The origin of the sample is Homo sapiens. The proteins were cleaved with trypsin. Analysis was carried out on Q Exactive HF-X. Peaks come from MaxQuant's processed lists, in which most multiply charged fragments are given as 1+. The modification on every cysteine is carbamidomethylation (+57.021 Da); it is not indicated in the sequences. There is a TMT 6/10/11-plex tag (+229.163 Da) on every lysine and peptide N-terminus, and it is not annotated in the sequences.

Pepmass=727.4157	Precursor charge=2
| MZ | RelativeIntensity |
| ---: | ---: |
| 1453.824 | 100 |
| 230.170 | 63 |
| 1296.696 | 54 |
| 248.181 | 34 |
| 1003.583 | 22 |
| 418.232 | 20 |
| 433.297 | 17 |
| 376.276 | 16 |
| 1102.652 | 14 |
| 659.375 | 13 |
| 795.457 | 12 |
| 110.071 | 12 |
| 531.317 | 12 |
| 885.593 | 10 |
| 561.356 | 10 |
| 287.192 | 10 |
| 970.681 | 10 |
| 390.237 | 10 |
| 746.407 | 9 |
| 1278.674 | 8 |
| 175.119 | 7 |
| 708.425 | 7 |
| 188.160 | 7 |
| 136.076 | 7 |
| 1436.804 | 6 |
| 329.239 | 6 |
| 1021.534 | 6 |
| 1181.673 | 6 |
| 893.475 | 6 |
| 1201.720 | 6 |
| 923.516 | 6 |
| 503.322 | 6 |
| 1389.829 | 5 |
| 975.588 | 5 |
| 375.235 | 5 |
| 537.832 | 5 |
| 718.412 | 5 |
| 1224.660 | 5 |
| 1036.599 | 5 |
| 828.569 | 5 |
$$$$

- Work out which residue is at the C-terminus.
  K, lysine.

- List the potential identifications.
  GMLQSFQGK (confidence 99%)

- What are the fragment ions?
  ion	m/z
intact tag	230.170
b1	287.192
y1	376.276
a2	390.237
b2	418.232
y2	433.297
a3	503.322
b3	531.317
y3	561.356
b4	659.375
y4	708.425
precursor-18(2+)	718.412
b5	746.407
y5	795.457
b6	893.475
y6	923.516
b7	1021.534
y7	1036.599
precursor	1453.824

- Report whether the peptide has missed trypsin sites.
  No.

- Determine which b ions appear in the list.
  b1, b2, b3, b4, b5, b6 and b7.

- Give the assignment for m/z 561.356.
  Peak at m/z 561.356, assigned y3: the last 3 residues (QGK), charge 1+.